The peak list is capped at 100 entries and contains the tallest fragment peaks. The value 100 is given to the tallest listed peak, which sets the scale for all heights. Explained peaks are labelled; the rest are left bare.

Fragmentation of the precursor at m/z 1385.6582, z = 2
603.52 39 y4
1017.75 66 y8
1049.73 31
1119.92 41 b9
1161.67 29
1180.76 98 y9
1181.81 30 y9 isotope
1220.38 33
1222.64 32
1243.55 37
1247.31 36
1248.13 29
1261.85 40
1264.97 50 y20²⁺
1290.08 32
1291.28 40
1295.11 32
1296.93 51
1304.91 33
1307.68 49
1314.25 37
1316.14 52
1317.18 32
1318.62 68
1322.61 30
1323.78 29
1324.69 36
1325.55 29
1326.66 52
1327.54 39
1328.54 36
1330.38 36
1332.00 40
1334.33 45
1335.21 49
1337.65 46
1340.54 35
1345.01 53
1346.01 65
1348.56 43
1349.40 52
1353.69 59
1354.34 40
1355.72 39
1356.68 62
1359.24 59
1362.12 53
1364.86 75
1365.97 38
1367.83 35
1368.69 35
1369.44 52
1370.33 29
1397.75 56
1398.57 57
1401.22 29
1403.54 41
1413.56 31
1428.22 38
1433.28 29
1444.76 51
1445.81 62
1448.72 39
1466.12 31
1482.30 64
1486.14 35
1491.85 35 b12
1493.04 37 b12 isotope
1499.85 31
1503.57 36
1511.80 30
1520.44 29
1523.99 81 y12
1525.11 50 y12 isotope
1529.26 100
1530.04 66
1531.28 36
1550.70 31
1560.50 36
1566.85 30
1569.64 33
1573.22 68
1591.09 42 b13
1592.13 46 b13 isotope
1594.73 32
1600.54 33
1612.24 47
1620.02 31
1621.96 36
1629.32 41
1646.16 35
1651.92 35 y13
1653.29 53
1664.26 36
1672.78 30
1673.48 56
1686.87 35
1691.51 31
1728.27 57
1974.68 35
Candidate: ELEFLVQM[+15.9949]LQEDVYNNSVWNQR 90%
Modified residues: oxidation on M8
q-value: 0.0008
Measured neutral mass: 2769.302 Da
Order not fixed by the main ion series: E1-L2, E3-L9, E11-D12, N15-V18, W19-R22

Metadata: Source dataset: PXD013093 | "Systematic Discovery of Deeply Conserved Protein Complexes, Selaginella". Taxonomy: Selaginella moellendorffii. Peptides were produced with trypsin as the protease. These spectra were measured on Orbitrap Fusion Lumos. Fragment tolerance: 0.5 m/z.